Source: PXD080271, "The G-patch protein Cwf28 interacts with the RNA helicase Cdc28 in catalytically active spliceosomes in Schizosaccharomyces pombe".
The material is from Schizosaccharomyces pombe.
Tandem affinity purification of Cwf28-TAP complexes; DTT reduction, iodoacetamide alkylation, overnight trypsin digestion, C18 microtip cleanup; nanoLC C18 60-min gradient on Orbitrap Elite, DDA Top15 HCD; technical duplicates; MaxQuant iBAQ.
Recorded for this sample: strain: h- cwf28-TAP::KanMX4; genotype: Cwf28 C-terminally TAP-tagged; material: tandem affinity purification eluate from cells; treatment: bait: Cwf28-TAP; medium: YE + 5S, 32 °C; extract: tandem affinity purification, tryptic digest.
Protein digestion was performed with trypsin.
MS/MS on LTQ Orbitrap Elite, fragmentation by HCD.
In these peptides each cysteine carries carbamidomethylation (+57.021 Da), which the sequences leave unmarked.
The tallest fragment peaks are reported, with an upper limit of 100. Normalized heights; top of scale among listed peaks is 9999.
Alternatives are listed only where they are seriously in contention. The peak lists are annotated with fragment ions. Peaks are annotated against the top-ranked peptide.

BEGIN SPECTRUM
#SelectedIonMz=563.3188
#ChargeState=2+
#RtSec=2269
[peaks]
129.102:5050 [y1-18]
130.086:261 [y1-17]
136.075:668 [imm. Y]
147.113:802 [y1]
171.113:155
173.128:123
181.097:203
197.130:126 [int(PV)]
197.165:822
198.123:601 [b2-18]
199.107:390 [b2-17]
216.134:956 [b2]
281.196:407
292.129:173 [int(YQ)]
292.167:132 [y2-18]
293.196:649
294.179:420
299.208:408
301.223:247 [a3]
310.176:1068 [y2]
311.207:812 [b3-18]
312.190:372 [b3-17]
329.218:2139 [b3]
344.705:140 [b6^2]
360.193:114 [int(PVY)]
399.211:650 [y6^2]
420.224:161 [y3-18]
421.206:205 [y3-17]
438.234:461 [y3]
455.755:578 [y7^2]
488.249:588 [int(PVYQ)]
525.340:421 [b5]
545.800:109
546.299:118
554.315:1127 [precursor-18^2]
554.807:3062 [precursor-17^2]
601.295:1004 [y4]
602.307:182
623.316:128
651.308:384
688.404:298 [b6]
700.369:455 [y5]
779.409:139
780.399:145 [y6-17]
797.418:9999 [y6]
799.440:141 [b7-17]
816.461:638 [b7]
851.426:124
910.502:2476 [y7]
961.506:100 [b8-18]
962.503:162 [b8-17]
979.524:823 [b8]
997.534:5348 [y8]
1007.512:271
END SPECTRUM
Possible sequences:
1) KSLPVYQYK 99%
Mods: none
Elemental formula: C54H84N12O14
Calculated mass: 1124.6230 Da
Cleavages seen: 8 of 8
Species: Schizosaccharomyces pombe
Order not fixed by the main ion series: none